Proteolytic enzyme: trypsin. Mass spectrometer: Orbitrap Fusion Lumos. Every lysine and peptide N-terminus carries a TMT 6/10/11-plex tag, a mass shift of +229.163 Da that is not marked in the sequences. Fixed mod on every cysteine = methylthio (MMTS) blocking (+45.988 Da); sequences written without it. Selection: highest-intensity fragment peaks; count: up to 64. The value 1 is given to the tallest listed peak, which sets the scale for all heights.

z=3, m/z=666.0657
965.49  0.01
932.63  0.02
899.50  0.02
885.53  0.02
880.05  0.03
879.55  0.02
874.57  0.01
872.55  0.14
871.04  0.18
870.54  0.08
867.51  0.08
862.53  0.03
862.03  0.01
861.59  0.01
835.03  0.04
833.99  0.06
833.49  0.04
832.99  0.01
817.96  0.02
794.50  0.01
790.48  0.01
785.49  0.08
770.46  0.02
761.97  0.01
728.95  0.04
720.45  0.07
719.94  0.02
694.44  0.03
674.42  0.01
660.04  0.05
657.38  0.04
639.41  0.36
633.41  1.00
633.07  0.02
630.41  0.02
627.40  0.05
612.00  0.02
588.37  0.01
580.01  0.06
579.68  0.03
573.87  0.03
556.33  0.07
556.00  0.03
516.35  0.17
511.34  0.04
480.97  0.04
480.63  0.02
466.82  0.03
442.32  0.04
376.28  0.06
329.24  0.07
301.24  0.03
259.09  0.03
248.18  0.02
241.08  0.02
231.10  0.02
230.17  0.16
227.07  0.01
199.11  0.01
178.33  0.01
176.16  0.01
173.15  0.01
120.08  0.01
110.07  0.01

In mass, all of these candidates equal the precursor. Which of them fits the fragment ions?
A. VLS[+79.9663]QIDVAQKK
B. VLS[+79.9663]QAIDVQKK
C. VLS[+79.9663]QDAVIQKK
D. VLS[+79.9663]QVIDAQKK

A
Compare the matched b and y ions: 11 for A, 6 for B, 6 for C and 8 for D.

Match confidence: 0.99
Fragment assignments:
- intact tag, 230.17
- a1, 301.24
- b1, 329.24
- y1, 376.28
- b2, 442.32
- y4²⁺, 466.82
- b3-H3PO4, 511.34
- y5²⁺, 516.35
- y6²⁺, 573.87
- y7²⁺, 630.41
- parent-H3PO4³⁺, 633.41
- b4-H3PO4, 639.41
- y8²⁺, 694.44
- y9-H3PO4²⁺, 728.95
- b10-H3PO4²⁺, 761.97
- y10-H3PO4²⁺, 785.49
- y3, 861.59
- b6-H3PO4, 867.51
- y4, 932.63
- b6, 965.49